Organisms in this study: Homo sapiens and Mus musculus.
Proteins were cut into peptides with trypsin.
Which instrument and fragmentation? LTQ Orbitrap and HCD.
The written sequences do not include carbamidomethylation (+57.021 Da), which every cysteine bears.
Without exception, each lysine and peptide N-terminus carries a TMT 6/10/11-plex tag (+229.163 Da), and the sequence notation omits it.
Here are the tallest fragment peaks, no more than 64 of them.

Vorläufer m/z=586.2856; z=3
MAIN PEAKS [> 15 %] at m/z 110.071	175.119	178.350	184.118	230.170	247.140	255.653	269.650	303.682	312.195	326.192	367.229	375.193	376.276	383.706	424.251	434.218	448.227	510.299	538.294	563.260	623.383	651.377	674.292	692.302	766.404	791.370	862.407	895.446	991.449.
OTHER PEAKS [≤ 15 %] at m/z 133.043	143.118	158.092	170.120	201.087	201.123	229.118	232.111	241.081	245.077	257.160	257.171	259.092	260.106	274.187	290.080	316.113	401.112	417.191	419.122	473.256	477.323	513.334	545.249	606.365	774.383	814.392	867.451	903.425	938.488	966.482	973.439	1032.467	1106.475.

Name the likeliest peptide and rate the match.
- HGNLDEAVEECVR (99%)

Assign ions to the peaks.
175.119 is y1+, 274.187 is y2+, 434.218 is y3+, 563.260 is y4+, 692.302 is y5+, 791.370 is y6+, 862.407 is y7+, 991.449 is y8+, 1106.475 is y9+, 367.229 is b1+, 184.118 is b1++, 424.251 is b2+, 538.294 is b3+, 269.650 is b3++, 651.377 is b4+, 326.192 is b4++, 766.404 is b5+, 383.706 is b5++, 895.446 is b6+, 448.227 is b6++, 966.482 is b7+, 158.092 is y1-NH3+, 257.160 is y2-NH3+, 417.191 is y3-NH3+, 545.249 is y4-H2O+, 674.292 is y5-H2O+, 973.439 is y8-H2O+, 375.193 is b5-NH3++, 510.299 is a3+, 623.383 is a4+, 867.451 is a6+, 938.488 is a7+, 201.087 is internal-EA, 201.123 is internal-LD-CO, 229.118 is internal-LD, 232.111 is internal-CV-CO, 241.081 is internal-EE-H2O, 245.077 is internal-DE, 259.092 is internal-EE, 260.106 is internal-CV, 290.080 is internal-EC, 316.113 is internal-DEA, 401.112 is internal-EEC-H2O, 419.122 is internal-EEC, 110.071 is imm(H), 133.043 is imm(C(cam)), 230.170 is tag ion

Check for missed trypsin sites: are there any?
Missed sites: 0.

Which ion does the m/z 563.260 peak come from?
Peak m/z 563.260 -> y4+: the last 4 residues (ECVR), charge 1+.